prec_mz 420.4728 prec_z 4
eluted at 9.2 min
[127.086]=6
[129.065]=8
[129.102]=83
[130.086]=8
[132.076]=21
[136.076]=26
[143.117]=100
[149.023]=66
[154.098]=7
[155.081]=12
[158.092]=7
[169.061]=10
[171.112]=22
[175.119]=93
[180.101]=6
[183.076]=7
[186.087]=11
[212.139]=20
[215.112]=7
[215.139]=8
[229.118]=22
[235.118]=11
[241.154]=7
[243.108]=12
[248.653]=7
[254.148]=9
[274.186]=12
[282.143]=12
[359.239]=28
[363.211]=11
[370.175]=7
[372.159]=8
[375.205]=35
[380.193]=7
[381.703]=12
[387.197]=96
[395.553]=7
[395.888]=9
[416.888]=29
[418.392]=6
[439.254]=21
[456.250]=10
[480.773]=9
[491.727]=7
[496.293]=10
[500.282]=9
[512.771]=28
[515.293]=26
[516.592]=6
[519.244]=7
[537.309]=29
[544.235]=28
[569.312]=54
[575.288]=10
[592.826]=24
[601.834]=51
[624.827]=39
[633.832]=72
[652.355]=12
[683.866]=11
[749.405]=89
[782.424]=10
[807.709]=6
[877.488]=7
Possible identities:
* GGQAVELM[+15.9949]KPHKPDR (99%)
Chemical formula: C71H119N23O22S
Share of listed intensity explained: 59%
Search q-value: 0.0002
Protein match: Protein phosphatase 1E (ppm1e.S, A0A1L8H8C2)
Organism: Xenopus laevis
Observed mass: 1677.862 Da
Marked peaks:
int(AV-CO): 143.117
y_1-NH3: 158.092
int(AV): 171.112
y_1: 175.119
int(GQ): 186.087
a_3: 215.112
int(VE): 229.118
int(PH): 235.118
b_3: 243.108
int(KPH): 363.211
y_3-NH3: 370.175
y_6²⁺: 375.205
y_3: 387.197
y_7²⁺: 439.254
y_8-CH4SO²⁺: 480.773
y_8²⁺: 512.771
y_4: 515.293
y_9²⁺: 569.312
int(PHKPD): 575.288
y_10-CH4SO²⁺: 601.834
y_10-H2O²⁺: 624.827
y_10²⁺: 633.832
y_5: 652.355
y_6: 749.405
y_7: 877.488

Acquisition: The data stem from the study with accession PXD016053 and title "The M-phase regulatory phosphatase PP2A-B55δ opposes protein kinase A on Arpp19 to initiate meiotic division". The sample was obtained from Xenopus laevis. The study asks which phosphatase dephosphorylates Arpp19 at serine 109 to release Xenopus oocytes from prophase arrest in response to progesterone, and identifies PP2A-B55δ. Proteomic analysis by LC-MS/MS was used in support of this work. Proteins were subjected to digestion with trypsin. Measurements were performed with Q Exactive Plus as the instrument.